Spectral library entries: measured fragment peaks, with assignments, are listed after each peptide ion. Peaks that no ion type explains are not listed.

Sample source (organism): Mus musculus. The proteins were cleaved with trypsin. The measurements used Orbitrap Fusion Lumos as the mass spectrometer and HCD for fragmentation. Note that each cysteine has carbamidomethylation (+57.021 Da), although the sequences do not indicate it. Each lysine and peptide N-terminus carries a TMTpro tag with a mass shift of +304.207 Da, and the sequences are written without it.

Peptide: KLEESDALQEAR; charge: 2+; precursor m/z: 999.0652
158.092	4	y1-NH3
175.119	19	y1
246.156	26	y2
305.216	10	cleaved tag
616.339	4	y5
655.877	17	b6++
687.378	100	y6
691.396	16	b7++
709.519	6	a1
737.520	19	b1
747.937	6	b8++
802.409	5	y7
811.967	6	b9++
850.601	10	b2
876.489	11	b10++
889.441	20	y8
979.642	10	b3
990.053	8	precursor-H2O++
1018.478	14	y9
1108.689	8	b4
1147.520	11	y10
1260.603	21	y11
1310.747	19	b6
1381.788	4	b7
Conf.: secure

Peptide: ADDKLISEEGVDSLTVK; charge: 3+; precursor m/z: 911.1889
305.214	22	cleaved tag
348.257	6	a1
376.251	15	b1
451.320	100	y1
491.279	20	b2
519.807	17	b4++
550.389	50	y2
576.349	42	b5++
606.306	39	b3
632.891	39	b6++
651.436	57	y3
676.407	20	b7++
731.925	9	b8-H2O++
740.930	27	b8++
764.519	16	y4
805.449	26	b9++
833.962	46	b10++
851.553	38	y5
883.494	25	b11++
905.184	7	precursor-H2O+++
932.003	7	b12-H2O++
941.010	48	b12++
966.582	31	y6
975.521	16	b13-H2O++
984.524	29	b13++
1032.061	7	b14-H2O++
1038.608	6	b4
1041.069	9	b14++
1065.645	5	y7
1082.580	17	b15-H2O++
1091.595	6	b15++
1122.673	17	y8
1132.122	5	b16-H2O++
1151.694	12	b5
1251.707	13	y9
1264.774	15	b6
1467.788	13	y11
1580.861	5	y12
1609.880	5	b9
Conf.: secure

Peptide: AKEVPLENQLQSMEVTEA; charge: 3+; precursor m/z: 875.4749
101.071	5	immonium Q
102.055	4	immonium E
183.113	7	int. VT-H2O
201.087	19	y2-H2O
201.124	5	int. VT
203.103	10	int. TE-CO
219.080	5	int. SM
231.098	17	int. TE
243.109	8	int. NQ
305.215	5	cleaved tag
320.146	5	y3
348.123	6	int. SME
376.252	4	b1
454.231	9	int. PLEN
469.302	18	b3++
518.837	100	b4++
582.289	9	int. PLENQ
623.905	40	b6++
688.426	44	b7++
745.448	32	b8++
800.962	6	b9-NH3++
809.477	95	b9++
866.021	29	b10++
930.050	13	b11++
937.599	9	b3
964.560	16	b12-H2O++
1008.669	7	a4
1036.667	24	b4
Conf.: secure

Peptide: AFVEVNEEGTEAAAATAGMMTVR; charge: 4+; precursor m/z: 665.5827
102.055	12	immonium E
120.081	7	immonium F
145.097	4	int. AT-CO
155.082	3	int. AT-H2O
173.092	6	int. AT
175.119	11	y1
183.113	4	int. TV-H2O
201.123	3	int. TV
214.119	7	int. VN
216.098	4	int. NE-CO
226.082	6	int. NE-H2O
229.118	3	int. VE
244.093	10	int. NE
305.215	5	cleaved tag
343.161	4	int. EVN
373.135	5	int. NEE
375.234	7	y3
376.252	16	b1
506.276	13	y4
523.320	50	b2
594.392	5	a3
622.389	51	b3
637.318	9	y5
694.338	65	y6
723.436	6	a4
751.431	100	b4
765.375	32	y7
850.500	28	b5
866.423	29	y8
919.448	8	y9-H2O
937.461	21	y9
964.547	7	b6
990.489	8	y10-H2O
1008.497	15	y10
1061.524	5	y11-H2O
1079.532	10	y11
1093.584	4	b7
1132.562	4	y12-H2O
1150.565	6	y12
1222.631	4	b8
Conf.: secure

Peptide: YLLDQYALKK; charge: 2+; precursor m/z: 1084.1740
244.092	5	int. DQ
305.215	54	cleaved tag
440.283	29	a1
451.322	50	y1
468.279	100	b1
553.368	9	a2
581.364	67	b2
617.430	6	int. ALK
666.455	10	a3
679.939	9	y6++
694.447	32	b3
809.474	72	b4
859.013	8	b9++
883.625	43	y2
937.532	27	b5
996.705	31	y3
1067.746	33	y4
1072.597	8	a6
1100.593	33	b6
1171.635	33	b7
1230.805	20	y5
1284.720	15	b8
1341.841	9	y6-NH3
1358.868	28	y6
1473.890	12	y7
1586.971	10	y8
1717.024	9	b9
Conf.: secure